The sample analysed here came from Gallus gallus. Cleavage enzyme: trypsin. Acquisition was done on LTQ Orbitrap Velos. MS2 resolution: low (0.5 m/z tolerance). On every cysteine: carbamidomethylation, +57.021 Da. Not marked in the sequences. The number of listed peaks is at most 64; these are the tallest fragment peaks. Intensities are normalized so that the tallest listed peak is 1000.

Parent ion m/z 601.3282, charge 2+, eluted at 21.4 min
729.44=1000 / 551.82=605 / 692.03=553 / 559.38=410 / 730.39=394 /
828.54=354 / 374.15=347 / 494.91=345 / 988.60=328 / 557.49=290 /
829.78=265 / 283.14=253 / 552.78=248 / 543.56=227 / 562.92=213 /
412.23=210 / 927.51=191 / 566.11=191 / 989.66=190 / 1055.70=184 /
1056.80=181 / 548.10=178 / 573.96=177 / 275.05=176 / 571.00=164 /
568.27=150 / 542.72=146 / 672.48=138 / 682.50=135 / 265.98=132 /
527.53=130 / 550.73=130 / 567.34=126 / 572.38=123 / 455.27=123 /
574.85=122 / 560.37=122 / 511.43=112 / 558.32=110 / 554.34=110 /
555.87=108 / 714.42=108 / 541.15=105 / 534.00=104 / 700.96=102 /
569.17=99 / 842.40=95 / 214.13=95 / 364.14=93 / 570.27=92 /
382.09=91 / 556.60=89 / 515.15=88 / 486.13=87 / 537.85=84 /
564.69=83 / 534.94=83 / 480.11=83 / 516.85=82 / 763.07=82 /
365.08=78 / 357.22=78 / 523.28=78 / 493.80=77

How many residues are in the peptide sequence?
10 residues.

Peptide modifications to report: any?
None.

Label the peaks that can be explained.
| m/z | ion |
|---|---|
| 412.23 | y3 +HKK |
| 559.38 | y4 +F |
| 672.48 | y5 +L |
| 729.44 | y6 +G |
| 828.54 | y7 +V |
| 988.60 | y8 +C |
| 494.91 | y8++ |
| 551.82 | y9++ +N |
| 214.13 | b2 +VN |
| 374.15 | b3 +C |
| 927.51 | b8 |
| 1055.70 | b9 +K |
| 357.22 | b3-NH3 |
| 455.27 | b4-H2O |
| 560.37 | y4 M+1 |
| 730.39 | y6 M+1 |
| 989.66 | y8 M+1 |

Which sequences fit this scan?
VNCVGLFHKK (secure, 99%)

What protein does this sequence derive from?
Chicken beta-microseminoprotein-like 3 (A0A8M0FGD4), residues 55 to 64.

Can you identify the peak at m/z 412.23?
m/z 412.23 is y3: the last 3 residues (HKK), charge 1+.

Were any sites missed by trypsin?
1, namely after K9.

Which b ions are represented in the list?
b2, b3, b8 and b9.